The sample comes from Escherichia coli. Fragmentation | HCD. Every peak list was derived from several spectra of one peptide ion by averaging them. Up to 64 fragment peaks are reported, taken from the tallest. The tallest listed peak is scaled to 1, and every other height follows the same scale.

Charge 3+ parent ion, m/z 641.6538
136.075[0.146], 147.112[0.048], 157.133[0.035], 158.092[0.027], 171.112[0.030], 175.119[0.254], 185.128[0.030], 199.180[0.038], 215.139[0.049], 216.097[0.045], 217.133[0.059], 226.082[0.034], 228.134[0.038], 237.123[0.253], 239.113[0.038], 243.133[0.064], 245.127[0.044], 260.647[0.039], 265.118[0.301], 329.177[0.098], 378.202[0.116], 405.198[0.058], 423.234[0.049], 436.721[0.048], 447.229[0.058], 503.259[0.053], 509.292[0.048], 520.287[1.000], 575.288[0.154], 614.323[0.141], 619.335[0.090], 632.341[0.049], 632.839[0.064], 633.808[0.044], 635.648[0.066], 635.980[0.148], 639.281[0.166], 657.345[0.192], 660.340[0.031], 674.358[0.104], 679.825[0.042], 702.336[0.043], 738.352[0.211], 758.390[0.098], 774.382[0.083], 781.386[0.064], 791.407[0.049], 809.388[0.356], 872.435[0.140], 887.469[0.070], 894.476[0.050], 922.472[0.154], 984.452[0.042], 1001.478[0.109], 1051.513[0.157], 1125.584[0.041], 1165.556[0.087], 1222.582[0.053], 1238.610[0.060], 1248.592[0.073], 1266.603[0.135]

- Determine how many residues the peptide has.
  Peptide length = 17 residues.

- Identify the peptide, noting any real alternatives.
  Q(pyro)ANRGEVALENTHPFTR, 99%

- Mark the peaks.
  175.119 y1, 423.234 y3, 520.287 y4, 260.647 y4++, 657.345 y5, 329.177 y5++, 758.390 y6, 872.435 y7, 436.721 y7++, 1001.478 y8, 639.281 b6, 738.352 b7, 809.388 b8, 405.198 b8++, 922.472 b9, 1051.513 b10, 1165.556 b11, 1266.603 b12, 633.808 b12++, 702.336 b13++, 158.092 y1-NH3, 503.259 y4-NH3, 984.452 y8-NH3, 1248.592 b12-H2O, 781.386 a8, 894.476 a9, 1238.610 a12, 635.648 p-H2O+++, 635.980 p-NH3+++, 157.133 int. AL-CO, 171.112 int. VA, 185.128 int. AL, 215.139 int. LE-CO, 216.097 int. NT, 217.133 int. PF-CO, 239.113 int. TH, 243.133 int. LE, 245.127 int. PF

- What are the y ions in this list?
  y1, y3, y4, y5, y6, y7 and y8.

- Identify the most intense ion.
  It is y4 at m/z 520.287: the last 4 residues (PFTR), charge 1+.

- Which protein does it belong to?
  Putative glutamine amidotransferase YafJ (yafJ, Q47147), residues 80 to 96.

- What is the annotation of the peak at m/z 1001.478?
  For m/z 1001.478, the assignment is y8: the last 8 residues (ENTHPFTR), charge 1+.